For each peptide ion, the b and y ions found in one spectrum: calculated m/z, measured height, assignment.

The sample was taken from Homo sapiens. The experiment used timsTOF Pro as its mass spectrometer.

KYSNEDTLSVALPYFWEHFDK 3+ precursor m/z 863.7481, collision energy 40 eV
292.166 0.056 "b2"
369.159 0.199 "b6++"
409.208 0.111 "y3"
419.682 0.347 "b7++"
431.198 0.296 "y6++"
476.225 0.259 "b8++"
519.741 0.667 "b9++"
546.267 0.421 "y4"
569.275 0.130 "b10++"
604.793 0.472 "b11++"
622.283 0.111 "b5"
634.790 1.000 "y9++"
661.335 0.190 "b12++"
675.310 0.208 "y5"
691.332 0.431 "y10++"
726.851 0.157 "y11++"
737.310 0.116 "b6"
776.385 0.162 "y12++"
819.901 0.111 "y13++"
838.358 0.301 "b7"
861.389 0.051 "y6"
864.928 0.296 "b15++"
951.442 0.204 "b8"
1008.457 0.125 "y7"
1022.489 0.218 "b17++"
1038.474 0.199 "b9"
1091.018 0.102 "b18++"
1137.542 0.171 "b10"
1164.552 0.241 "b19++"
1171.521 0.116 "y8"
1208.579 0.185 "b11"
1231.071 0.046 "y20++"
1268.573 0.361 "y9"
1321.663 0.167 "b12"
1452.695 0.046 "y11"

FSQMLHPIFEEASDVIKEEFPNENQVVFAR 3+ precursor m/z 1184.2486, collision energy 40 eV
393.224 0.530 "y3"
494.207 0.379 "b4"
587.304 0.727 "y10++"
607.291 0.394 "b5"
719.420 0.773 "y6"
725.360 0.591 "y12++"
744.350 0.394 "b6"
816.872 0.788 "b14++"
922.948 0.788 "b16++"
962.505 0.167 "y8"
1096.553 0.651 "y19++"
1101.555 0.167 "b9"
1173.601 0.364 "y10"
1189.572 1.000 "b20++"
1238.099 0.318 "b21++"
1320.670 0.864 "y11"
1404.198 0.742 "y24++"

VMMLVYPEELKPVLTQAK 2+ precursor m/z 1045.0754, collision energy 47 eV
231.116 0.847 "b2"
346.208 0.802 "y3"
362.157 0.450 "b3"
447.256 0.396 "y4"
475.241 1.000 "b4"
560.340 0.090 "y5"
574.309 0.549 "b5"
737.372 0.324 "b6"
756.461 0.577 "y7"
884.556 0.279 "y8"
997.640 0.090 "y9"
1092.510 0.099 "b9"
1126.683 0.261 "y10"
1205.594 0.225 "b10"
1352.778 0.396 "y12"
1515.842 0.099 "y13"
1529.811 0.279 "b13"
1642.895 0.387 "b14"

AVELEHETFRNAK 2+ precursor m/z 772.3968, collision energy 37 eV
300.155 1.000 "b3"
413.239 0.543 "b4"
679.341 0.827 "b6"
1131.554 0.593 "y9"
1373.681 0.519 "y11"

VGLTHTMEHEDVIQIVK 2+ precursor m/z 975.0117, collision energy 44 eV
270.181 0.574 "b3"
359.265 0.688 "y3"
487.324 1.000 "y4"
508.288 0.180 "b5"
600.408 0.558 "y5"
609.336 0.771 "b6"
699.476 0.197 "y6"
740.376 0.475 "b7"
814.503 0.164 "y7"
869.419 0.361 "b8"
1006.477 0.213 "b9"
1080.605 0.558 "y9"
1250.547 0.590 "b11"
1462.699 0.394 "b13"

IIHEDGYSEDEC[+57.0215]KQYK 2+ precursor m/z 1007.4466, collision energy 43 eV
310.176 0.398 "y2"
364.234 0.140 "b3"
438.235 0.258 "y3"
493.277 0.688 "b4"
566.330 0.538 "y4"
608.304 1.000 "b5"
665.325 0.473 "b6"
726.360 0.140 "y5"
828.389 0.108 "b7"
855.403 0.258 "y6"
915.421 0.462 "b8"
970.430 0.376 "y7"
1099.472 0.462 "y8"
1159.490 0.108 "b10"
1186.505 0.247 "y9"

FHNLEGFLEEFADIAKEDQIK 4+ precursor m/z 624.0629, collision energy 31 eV
285.135 0.314 "b2"
349.666 0.321 "b6++"
388.255 0.082 "y3"
399.178 0.346 "b3"
416.232 0.434 "y7++"
423.201 0.358 "b7++"
472.774 0.931 "y8++"
503.282 0.145 "y4"
512.262 0.340 "b4"
530.288 0.459 "y9++"
565.806 0.490 "y10++"
632.325 0.277 "y5"
639.340 0.710 "y11++"
641.304 0.220 "b5"
698.326 0.642 "b6"
703.862 0.126 "y12++"
760.420 0.346 "y6"
768.383 0.610 "y13++"
824.925 0.308 "y14++"
831.457 0.843 "y7"
845.394 1.000 "b7"
931.460 0.132 "b16++"
944.541 0.333 "y8"
958.478 0.233 "b8"
1059.568 0.245 "y9"
1130.605 0.151 "y10"
1216.563 0.126 "b10"

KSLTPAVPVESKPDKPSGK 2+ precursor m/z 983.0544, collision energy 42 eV
329.218 0.148 "b3"
388.219 0.654 "y4"
430.266 1.000 "b4"
516.314 0.827 "y5"
697.424 0.617 "b7"
728.394 0.259 "y7"
856.489 0.383 "y8"
943.521 0.543 "y9"
1022.588 0.469 "b10"
1268.684 0.148 "y12"

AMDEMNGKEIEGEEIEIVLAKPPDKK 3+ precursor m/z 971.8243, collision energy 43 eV
275.208 0.576 "y2"
392.240 0.627 "y7++"
447.154 0.119 "b4"
448.782 0.229 "y8++"
487.287 0.432 "y4"
498.316 0.652 "y9++"
554.858 0.449 "y10++"
560.244 0.110 "b10++"
578.195 1.000 "b5"
584.340 0.839 "y5"
619.379 0.407 "y11++"
624.765 0.449 "b11++"
653.276 0.212 "b12++"
692.238 0.491 "b6"
712.435 0.652 "y6"
717.797 0.373 "b13++"
740.443 0.246 "y13++"
782.319 0.237 "b14++"
783.472 0.924 "y7"
833.475 0.754 "y15++"
896.556 0.720 "y8"
903.382 0.813 "b16++"
954.538 0.432 "y17++"
959.924 0.551 "b17++"
995.625 0.441 "y9"
1009.458 0.415 "b18++"
1066.000 0.475 "b19++"
1083.107 0.203 "y19++"
1101.519 0.271 "b20++"
1108.709 0.288 "y10"
1111.618 0.356 "y20++"
1119.481 0.093 "b10"
1168.639 0.178 "y21++"
1237.751 0.305 "y11"
1248.524 0.517 "b11"
1298.681 0.288 "y23++"
1320.133 0.203 "b24++"
1356.194 0.381 "y24++"
1384.180 0.347 "b25++"

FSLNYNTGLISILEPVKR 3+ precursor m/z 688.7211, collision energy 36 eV
371.235 0.401 "y6++"
402.282 0.277 "y3"
462.235 0.226 "b4"
471.293 0.292 "y8++"
499.335 1.000 "y4"
527.835 0.759 "y9++"
584.377 0.562 "y10++"
612.887 0.336 "y11++"
625.298 0.088 "b5"
628.378 0.533 "y5"
720.433 0.153 "y13++"
739.341 0.336 "b6"
741.462 0.409 "y6"
854.546 0.372 "y7"
858.986 0.168 "y15++"
897.410 0.219 "b8"
915.528 0.460 "y16++"
941.578 0.321 "y8"
959.044 0.080 "y17++"
1010.494 0.197 "b9"
1054.662 0.234 "y9"
1167.746 0.175 "y10"
1224.767 0.467 "y11"

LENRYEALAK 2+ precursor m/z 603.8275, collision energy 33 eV
218.150 1.000 "y2"
331.234 0.233 "y3"
402.271 0.151 "y4"
513.278 0.151 "b4"
805.384 0.384 "b6"
876.421 0.343 "b7"
964.521 0.534 "y8"
989.505 0.822 "b8"

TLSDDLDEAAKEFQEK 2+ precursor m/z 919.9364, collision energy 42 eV
215.139 0.250 "b2"
276.155 1.000 "y2"
404.214 0.098 "y3"
417.198 0.491 "b4"
532.225 0.562 "b5"
551.282 0.777 "y4"
645.309 0.518 "b6"
680.325 0.536 "y5"
760.336 0.723 "b7"
808.420 0.188 "y6"
879.457 0.402 "y7"
889.379 0.295 "b8"
950.494 0.107 "y8"
1031.453 0.402 "b10"
1079.537 0.089 "y9"
1159.548 0.214 "b11"
1194.564 0.089 "y10"
1288.590 0.402 "b12"
1422.675 0.116 "y12"
1435.659 0.366 "b13"
1563.717 0.384 "b14"
1624.734 0.196 "y14"

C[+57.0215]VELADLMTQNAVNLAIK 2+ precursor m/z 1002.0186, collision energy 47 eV
260.106 0.545 "b2"
260.197 0.158 "y2"
331.234 0.249 "y3"
389.149 1.000 "b3"
444.318 0.358 "y4"
502.233 0.455 "b4"
558.361 0.291 "y5"
573.270 0.139 "b5"
657.429 0.249 "y6"
688.297 0.297 "b6"
728.466 0.485 "y7"
801.381 0.297 "b7"
842.509 0.315 "y8"
932.422 0.073 "b8"
970.568 0.170 "y9"
1033.469 0.133 "b9"
1071.616 0.230 "y10"
1161.528 0.061 "b10"
1202.656 0.224 "y11"
1315.740 0.146 "y12"
1501.804 0.139 "y14"